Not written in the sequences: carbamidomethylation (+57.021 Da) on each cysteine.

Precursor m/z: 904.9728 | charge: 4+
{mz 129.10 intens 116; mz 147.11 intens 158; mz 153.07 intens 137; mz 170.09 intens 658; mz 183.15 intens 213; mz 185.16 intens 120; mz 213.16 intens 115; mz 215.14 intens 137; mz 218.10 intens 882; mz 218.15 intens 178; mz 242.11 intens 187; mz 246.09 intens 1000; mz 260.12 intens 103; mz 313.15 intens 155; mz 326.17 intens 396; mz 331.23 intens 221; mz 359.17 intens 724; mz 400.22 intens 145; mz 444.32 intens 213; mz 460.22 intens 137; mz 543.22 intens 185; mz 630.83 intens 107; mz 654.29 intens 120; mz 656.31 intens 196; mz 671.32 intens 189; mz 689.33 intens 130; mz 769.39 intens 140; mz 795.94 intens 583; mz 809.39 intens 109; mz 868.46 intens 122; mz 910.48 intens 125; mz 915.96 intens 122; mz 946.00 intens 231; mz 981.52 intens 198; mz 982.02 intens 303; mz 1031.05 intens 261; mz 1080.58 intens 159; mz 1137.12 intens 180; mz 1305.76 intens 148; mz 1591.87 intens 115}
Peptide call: NMITGTAPLDGCILVVAANDGPMPQTREHLLLAK (0.99)
From protein: Elongation factor Tu, mitochondrial (Tufm, Q8BFR5)
Location: 136-169
Observed mass: 3615.862 Da
Residues the ladder does not order: N1-M2, G5-A7, P8-D10, G11-I13, N19-D20, G21-M23, P24-L30
Annotation:
- 129.10: y1-H2O
- 147.11: y1
- 185.16: LV-CO internal
- 213.16: LV internal
- 215.14: IT internal
- 218.10: a2
- 218.15: y2
- 242.11: TGT-H2O internal
- 246.09: b2
- 260.12: TGT internal
- 326.17: PLD internal
- 331.23: y3
- 359.17: b3
- 444.32: y4
- 460.22: b4
- 543.22: PLDGC internal
- 656.31: PLDGCI internal
- 671.32: b7-H2O
- 689.33: b7
- 795.94: y14++
- 868.46: y24+++
- 910.48: y16++
- 946.00: y17++
- 981.52: y18++
- 982.02: y18++ M+1
- 1031.05: y19++
- 1080.58: y20++
- 1137.12: y21++
- 1305.76: y11

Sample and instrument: Organism of origin: Mus musculus. Recorded for this sample: fraction: SAX fraction pH 3. The protease used was trypsin. MS/MS fragmentation: HCD.